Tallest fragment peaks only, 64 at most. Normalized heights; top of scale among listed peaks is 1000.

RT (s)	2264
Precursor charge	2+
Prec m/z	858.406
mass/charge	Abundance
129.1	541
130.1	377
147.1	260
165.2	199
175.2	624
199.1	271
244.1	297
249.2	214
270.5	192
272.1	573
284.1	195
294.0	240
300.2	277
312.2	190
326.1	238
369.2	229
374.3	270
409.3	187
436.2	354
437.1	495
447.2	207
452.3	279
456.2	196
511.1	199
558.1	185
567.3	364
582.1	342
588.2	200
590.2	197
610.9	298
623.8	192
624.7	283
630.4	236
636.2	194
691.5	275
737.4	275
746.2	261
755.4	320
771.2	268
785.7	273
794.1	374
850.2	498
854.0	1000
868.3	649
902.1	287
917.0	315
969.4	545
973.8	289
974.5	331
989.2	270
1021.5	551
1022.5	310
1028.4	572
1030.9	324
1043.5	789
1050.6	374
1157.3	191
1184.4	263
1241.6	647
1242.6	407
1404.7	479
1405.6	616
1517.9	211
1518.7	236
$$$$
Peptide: TPIYGSQTPMYGTGSR, probability 0.99
Mods: none; Formula: C74H114N20O25S; Bonds covered: 7 of 15; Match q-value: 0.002; Neutral mass: 1714.797 Da
Peak annotations: 175.2 is y1 | 199.1 is b2 | 244.1 is y2-H2O | 284.1 is a3 | 294.0 is b3-H2O | 312.2 is b3 | 447.2 is a4 | 868.3 is y8 | 969.4 is y9 | 1184.4 is y11 | 1241.6 is y12 | 1242.6 is y12 isotope | 1404.7 is y13 | 1517.9 is y14 | 1518.7 is y14 isotope

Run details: In terms of species, the sample is from Xenopus laevis. Experimental condition: material: egg extract; extract: biotinylated H3.3 N-terminal tail peptide pull-down, streptavidin beads. Digested with trypsin. Fragmentation: HCD; instrument: Orbitrap Fusion. Low-resolution MS/MS; allow 0.5 m/z on fragment masses.